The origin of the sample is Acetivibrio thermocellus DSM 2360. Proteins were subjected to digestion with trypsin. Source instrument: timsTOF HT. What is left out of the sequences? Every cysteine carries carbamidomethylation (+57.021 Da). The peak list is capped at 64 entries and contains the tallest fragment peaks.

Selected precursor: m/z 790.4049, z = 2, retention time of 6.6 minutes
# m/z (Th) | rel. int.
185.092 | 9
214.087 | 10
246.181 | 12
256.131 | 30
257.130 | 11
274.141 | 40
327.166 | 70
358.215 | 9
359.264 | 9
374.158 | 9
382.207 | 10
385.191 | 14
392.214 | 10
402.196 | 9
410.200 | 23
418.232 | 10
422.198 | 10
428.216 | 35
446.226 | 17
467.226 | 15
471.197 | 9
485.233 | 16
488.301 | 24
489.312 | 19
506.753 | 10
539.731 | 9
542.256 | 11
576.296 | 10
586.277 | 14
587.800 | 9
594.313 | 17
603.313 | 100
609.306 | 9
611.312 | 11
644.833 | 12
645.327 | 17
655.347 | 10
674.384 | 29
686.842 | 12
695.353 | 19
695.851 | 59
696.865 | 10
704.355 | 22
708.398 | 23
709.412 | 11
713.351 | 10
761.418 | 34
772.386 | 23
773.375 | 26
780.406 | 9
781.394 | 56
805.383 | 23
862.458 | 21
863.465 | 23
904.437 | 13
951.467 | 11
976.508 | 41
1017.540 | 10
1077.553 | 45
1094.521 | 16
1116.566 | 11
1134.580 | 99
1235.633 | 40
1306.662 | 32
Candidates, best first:
#1 TATATGTNTSWELVK (high)
Modified residues: none | Chemical formula: C68H110N18O25 | Mass error: +4.0 ppm | Explained intensity: 59% | Bond coverage: 12 of 14 | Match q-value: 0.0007 | Protein's organism: Acetivibrio thermocellus | Neutral mass: 1578.795 Da | Residues whose order the peaks leave open: T1-A2, V14-K15
Annotation: y10 (1134.580), b4-H2O (327.166), y13-NH3^2+ (695.851), prec-H2O^2+ (781.394), y9 (1077.553), y8 (976.508), b3 (274.141), y11 (1235.633), b5-H2O (428.216), y6 (761.418), y12 (1306.662), b3-H2O (256.131), y5 (674.384), y4 (488.301), y13^2+ (704.355), y7 (862.458), y13-H2O^2+ (695.353), b5 (446.226), y12-NH3^2+ (645.327), b6-H2O (485.233), b7-H2O (586.277), y2 (246.181), y12-H2O^2+ (644.833), y10-H2O (1116.566), a5 (418.232), y11-H2O^2+ (609.306), y3 (359.264)